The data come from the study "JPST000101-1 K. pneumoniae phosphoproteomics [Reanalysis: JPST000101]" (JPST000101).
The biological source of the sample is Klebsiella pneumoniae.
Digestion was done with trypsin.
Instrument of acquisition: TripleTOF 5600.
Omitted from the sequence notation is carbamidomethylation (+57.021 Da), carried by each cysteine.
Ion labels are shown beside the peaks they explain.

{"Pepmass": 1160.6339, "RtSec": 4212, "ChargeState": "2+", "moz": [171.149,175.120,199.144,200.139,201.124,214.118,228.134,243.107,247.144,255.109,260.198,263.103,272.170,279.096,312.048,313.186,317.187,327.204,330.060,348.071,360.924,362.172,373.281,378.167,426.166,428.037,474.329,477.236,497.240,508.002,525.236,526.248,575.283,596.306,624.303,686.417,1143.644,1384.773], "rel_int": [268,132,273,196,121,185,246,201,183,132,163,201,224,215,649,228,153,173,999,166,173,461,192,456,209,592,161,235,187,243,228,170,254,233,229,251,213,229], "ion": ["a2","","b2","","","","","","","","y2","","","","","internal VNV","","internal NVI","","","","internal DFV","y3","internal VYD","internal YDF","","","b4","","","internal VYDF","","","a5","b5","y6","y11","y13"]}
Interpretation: VVYDFVNVIQGDATLNQALIK
How sure: 90%
Elemental formula: C106H170N26O32; Error: +2.5 ppm; Bonds covered: 8 of 20; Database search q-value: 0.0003; Precursor neutral mass: 2319.253 Da; Residues whose order the peaks leave open: Y3-D4, V6-V8, I9-Q10, G11-L15, N16-A18, I20-K21